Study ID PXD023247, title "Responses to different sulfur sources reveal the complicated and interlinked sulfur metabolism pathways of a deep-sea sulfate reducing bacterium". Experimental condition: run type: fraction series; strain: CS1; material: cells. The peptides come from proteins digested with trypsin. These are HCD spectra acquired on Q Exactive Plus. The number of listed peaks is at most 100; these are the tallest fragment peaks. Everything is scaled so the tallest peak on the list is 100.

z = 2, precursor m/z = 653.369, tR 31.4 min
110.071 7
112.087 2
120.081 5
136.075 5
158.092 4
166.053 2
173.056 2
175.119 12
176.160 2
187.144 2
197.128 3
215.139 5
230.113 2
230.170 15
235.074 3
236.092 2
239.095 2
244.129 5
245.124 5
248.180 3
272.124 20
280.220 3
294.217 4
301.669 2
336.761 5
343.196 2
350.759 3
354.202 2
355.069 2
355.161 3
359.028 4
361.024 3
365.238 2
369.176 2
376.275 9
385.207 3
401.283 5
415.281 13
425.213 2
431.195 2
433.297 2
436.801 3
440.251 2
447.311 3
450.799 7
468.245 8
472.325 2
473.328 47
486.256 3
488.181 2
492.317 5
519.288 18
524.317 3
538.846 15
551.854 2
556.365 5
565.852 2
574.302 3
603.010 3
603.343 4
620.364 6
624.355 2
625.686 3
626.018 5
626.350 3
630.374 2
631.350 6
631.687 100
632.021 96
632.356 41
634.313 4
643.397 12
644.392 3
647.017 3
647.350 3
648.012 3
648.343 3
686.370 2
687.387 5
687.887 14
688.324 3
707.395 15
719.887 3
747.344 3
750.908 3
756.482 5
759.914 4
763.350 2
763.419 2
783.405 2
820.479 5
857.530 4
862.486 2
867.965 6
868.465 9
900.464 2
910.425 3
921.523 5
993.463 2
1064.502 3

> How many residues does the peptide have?
10 residues.

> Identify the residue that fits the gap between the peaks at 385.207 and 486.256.
It works out to 101.049, which fits threonine (T) (residue mass 101.048).

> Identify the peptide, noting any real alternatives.
DGVLTLSM(+15.99)PK(+229.16)
Assignment confidence: 99%

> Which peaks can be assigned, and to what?
b2 = 173.056; whole tag = 230.170; a3 = 244.129; b3 = 272.124; y1 = 376.275; b4 = 385.207; b5-H2O = 468.245; y2 = 473.328; b5 = 486.256; y3-CH4SO = 556.365; y3 = 620.364; y4-CH4SO = 643.397; b7 = 686.370; y4 = 707.395; y5-CH4SO = 756.482; y5 = 820.479; y6-CH4SO = 857.530; y6 = 921.523

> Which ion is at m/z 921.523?
That peak, m/z 921.523, is y6: the last 6 residues (TLSMPK), charge 1+.

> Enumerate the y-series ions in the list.
y1, y2, y3, y4, y5 and y6.

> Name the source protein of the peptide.
Hsp20/alpha crystallin family protein (DQK91_00595, A0A6P1ZPM8), residues 128 to 137.

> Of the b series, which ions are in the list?
b2, b3, b4, b5 and b7.